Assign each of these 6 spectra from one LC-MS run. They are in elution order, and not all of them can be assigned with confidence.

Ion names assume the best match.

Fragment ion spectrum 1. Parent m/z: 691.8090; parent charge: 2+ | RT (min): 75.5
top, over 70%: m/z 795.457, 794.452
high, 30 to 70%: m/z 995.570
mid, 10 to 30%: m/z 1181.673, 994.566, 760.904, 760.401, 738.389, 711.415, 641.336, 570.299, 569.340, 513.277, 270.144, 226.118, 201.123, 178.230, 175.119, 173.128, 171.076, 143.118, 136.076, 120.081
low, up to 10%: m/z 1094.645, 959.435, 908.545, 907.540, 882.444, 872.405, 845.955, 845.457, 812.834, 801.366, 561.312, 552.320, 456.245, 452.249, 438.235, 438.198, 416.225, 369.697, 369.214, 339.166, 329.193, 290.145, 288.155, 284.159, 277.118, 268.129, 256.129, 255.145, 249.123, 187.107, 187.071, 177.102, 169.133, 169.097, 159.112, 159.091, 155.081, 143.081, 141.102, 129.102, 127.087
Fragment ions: 175.12 -> y1; 416.23 -> y4; 513.28 -> y5; 801.37 -> y8; 872.41 -> y9; 959.44 -> y10; 277.12 -> b2; 255.15 -> y2-NH3; 249.12 -> a2; 120.08 -> imm. F
Peptide: EFFSAGC[Carbamidomethyl]APGSPR
Est. probability: 90%
Calculated mass: 1381.6085 Da
Error: -3.6 ppm
Cleavages seen: 7 of 12
Organism: Bos taurus
Stretches of unproven order: E1-F2, G6-A8, G10-P12

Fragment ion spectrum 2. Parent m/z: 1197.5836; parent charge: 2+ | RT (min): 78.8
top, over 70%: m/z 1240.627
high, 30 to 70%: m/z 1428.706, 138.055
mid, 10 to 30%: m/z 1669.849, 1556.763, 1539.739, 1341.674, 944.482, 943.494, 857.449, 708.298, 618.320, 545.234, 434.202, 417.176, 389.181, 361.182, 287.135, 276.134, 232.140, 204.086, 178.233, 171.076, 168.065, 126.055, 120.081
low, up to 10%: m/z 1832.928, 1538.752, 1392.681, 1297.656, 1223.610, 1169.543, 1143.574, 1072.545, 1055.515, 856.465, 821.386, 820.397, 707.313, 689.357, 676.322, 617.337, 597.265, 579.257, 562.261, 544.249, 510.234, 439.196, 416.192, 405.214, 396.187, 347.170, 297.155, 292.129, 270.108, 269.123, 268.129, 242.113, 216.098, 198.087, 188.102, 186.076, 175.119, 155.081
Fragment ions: 175.12 -> y1; 232.14 -> y2; 361.18 -> y3; 618.32 -> y6; 689.36 -> y7; 857.45 -> y9; 944.48 -> y10; 1072.55 -> y11; 1143.57 -> y12; 1240.63 -> y13; 1341.67 -> y14; 1428.71 -> y15; 1556.76 -> y16; 1669.85 -> y17; 216.10 -> b2; 287.14 -> b3; 434.20 -> b4; 562.26 -> b5; 1055.52 -> y11-NH3; 1223.61 -> y13-NH3; 1538.75 -> y16-H2O; 1539.74 -> y16-NH3; 198.09 -> b2-H2O; 269.12 -> b3-H2O; 270.11 -> b3-NH3; 416.19 -> b4-H2O; 417.18 -> b4-NH3; 544.25 -> b5-H2O; 545.23 -> b5-NH3; 707.31 -> b6-H2O; 708.30 -> b6-NH3; 820.40 -> b7-H2O; 821.39 -> b7-NH3; 188.10 -> a2; 276.13 -> FQ internal; 292.13 -> QY internal; 297.16 -> PAQ internal; 347.17 -> AFQ internal; 405.21 -> QYL internal; 439.20 -> FQY internal; 510.23 -> AFQY internal; 120.08 -> imm. F
Peptide: QSAFQYLQSTPAQSPAAGTVQ[Deamidated]GR
Est. probability: 99%
Calculated mass: 2393.1612 Da
Error: -3.6 ppm
Cleavages seen: 18 of 22
Organism: Homo sapiens
Stretches of unproven order: Q1-S2, P15-A16, G18-V20

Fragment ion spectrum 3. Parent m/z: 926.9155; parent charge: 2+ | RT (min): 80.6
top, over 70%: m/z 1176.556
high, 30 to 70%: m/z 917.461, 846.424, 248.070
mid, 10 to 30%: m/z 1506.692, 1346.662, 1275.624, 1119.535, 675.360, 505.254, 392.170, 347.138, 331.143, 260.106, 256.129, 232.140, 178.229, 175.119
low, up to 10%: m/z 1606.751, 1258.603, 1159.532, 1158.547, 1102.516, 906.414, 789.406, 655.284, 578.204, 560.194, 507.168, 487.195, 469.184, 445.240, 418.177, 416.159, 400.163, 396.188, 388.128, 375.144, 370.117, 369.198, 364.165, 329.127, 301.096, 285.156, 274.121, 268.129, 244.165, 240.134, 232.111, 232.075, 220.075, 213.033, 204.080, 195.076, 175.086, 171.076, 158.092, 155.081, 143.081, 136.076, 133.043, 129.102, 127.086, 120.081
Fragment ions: 175.12 -> y1; 232.14 -> y2; 392.17 -> y3; 505.25 -> y4; 675.36 -> y6; 789.41 -> y7; 846.42 -> y8; 917.46 -> y9; 1119.54 -> y10; 1176.56 -> y11; 1275.62 -> y12; 1346.66 -> y13; 1506.69 -> y14; 248.07 -> b2; 347.14 -> b3; 507.17 -> b4; 578.20 -> b5; 158.09 -> y1-NH3; 375.14 -> y3-NH3; 1102.52 -> y10-NH3; 1159.53 -> y11-NH3; 1258.60 -> y12-NH3; 329.13 -> b3-H2O; 560.19 -> b5-H2O; 220.08 -> a2; 204.08 -> C[Carbamidomethyl]A-CO internal; 232.08 -> C[Carbamidomethyl]A internal; 232.11 -> C[Carbamidomethyl]V-CO internal; 260.11 -> C[Carbamidomethyl]V internal; 274.12 -> W[Oxidation]A internal; 285.16 -> NGI internal; 331.14 -> VC[Carbamidomethyl]A internal; 133.04 -> imm. C(cam)
Peptide: SC[Carbamidomethyl]VC[Carbamidomethyl]AVGW[Oxidation]AGNGILC[Carbamidomethyl]GR
Est. probability: 90%
Calculated mass: 1851.8178 Da
Error: -0.8 ppm
Cleavages seen: 14 of 16
Organism: Homo sapiens
Stretches of unproven order: S1-C2, G12-I13

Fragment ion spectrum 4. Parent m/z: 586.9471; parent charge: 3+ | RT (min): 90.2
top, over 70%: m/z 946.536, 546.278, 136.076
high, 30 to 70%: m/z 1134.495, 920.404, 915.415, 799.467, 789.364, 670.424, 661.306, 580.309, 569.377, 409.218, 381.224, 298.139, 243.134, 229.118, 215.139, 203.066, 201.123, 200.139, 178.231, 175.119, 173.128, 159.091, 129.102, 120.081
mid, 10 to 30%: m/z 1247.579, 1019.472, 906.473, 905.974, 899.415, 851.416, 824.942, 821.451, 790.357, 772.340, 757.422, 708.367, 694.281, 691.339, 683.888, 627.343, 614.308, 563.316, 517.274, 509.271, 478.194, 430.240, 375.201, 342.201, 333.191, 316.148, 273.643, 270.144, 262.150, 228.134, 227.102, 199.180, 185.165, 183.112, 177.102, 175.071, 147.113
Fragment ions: 147.11 -> y1; 509.27 -> y4; 580.31 -> y5; 708.37 -> y6; 821.45 -> y7; 478.19 -> b4; 129.10 -> y1-H2O; 691.34 -> y6-NH3; 694.28 -> b6-H2O; 177.10 -> a1; 120.08 -> imm. F
Peptide: [Carbamidomethyl]-FGSEFSPELQASFQK
Est. probability: 35%

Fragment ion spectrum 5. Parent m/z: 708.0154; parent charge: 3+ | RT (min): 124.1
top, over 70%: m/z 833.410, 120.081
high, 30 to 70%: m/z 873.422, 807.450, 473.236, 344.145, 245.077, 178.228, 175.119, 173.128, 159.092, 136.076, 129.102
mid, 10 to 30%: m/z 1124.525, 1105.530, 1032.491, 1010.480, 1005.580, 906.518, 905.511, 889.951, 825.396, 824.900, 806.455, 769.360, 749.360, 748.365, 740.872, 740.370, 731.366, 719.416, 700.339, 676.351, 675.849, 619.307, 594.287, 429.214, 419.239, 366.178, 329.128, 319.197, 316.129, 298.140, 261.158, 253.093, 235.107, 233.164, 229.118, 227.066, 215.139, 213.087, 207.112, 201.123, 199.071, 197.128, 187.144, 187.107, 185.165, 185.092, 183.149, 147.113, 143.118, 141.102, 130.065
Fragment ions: 147.11 -> y1; 873.42 -> y7; 1010.48 -> y8; 1124.53 -> y9; 619.31 -> y10(2+); 675.85 -> y11(2+); 740.37 -> y12(2+); 833.41 -> y13(2+); 889.95 -> y14(2+); 245.08 -> b2; 344.15 -> b3; 129.10 -> y1-H2O; 187.11 -> y2-NH3; 731.37 -> y12-H2O(2+); 824.90 -> y13-NH3(2+); 227.07 -> b2-H2O; 429.21 -> IWE internal; 120.08 -> imm. F; 159.09 -> imm. W; 676.35 -> y11(2+) isotope; 740.87 -> y12(2+) isotope; 825.40 -> y13-NH3(2+) isotope
Peptide: EDVIWELLNHAQEH[Carbamidomethyl]FGK
Est. probability: 60%
Also possible: EDVIWELLNHAQE[Carbamidomethyl]HFGK (10%)

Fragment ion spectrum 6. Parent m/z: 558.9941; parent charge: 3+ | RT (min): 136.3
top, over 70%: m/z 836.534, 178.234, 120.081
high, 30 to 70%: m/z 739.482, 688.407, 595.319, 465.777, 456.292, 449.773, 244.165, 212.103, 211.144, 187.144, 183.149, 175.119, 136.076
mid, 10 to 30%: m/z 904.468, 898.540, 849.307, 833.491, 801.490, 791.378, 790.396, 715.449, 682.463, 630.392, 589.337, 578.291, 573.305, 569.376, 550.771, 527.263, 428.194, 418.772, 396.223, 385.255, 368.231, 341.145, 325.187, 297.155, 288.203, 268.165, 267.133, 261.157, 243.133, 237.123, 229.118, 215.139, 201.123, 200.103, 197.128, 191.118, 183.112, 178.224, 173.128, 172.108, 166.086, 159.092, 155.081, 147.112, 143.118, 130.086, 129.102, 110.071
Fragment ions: 175.12 -> y1; 288.20 -> y2; 385.26 -> y3; 456.29 -> y4; 569.38 -> y5; 682.46 -> y6; 739.48 -> y7; 836.53 -> y8; 418.77 -> y8(2+); 200.10 -> b2; 297.16 -> b3; 595.32 -> b6; 368.23 -> y3-NH3; 578.29 -> b6-NH3; 172.11 -> a2; 268.17 -> LPG internal; 396.22 -> PLQG internal; 527.26 -> PLQGM internal
Peptide: [Carbamidomethyl]-AAPLQGMLPGLLAPLR
Est. probability: 75%

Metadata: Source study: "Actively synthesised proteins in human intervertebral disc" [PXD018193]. The sample was sourced from Homo sapiens. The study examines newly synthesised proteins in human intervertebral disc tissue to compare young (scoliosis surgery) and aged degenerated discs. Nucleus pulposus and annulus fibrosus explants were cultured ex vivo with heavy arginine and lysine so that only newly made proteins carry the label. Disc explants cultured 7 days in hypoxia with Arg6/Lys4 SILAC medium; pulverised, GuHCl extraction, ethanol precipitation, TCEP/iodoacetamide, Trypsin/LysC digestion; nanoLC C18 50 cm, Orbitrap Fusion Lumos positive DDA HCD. Sample details: material: annulus fibrosus; treatment: ex vivo explant culture with heavy arginine and lysine in hypoxia (1% oxygen); time: 7 days; medium: arginine- and lysine-free alpha-MEM with 10% dialysed FBS, Arg6 and Lys4. The protease here was trypsin. Which instrument and fragmentation? Orbitrap Fusion Lumos and HCD.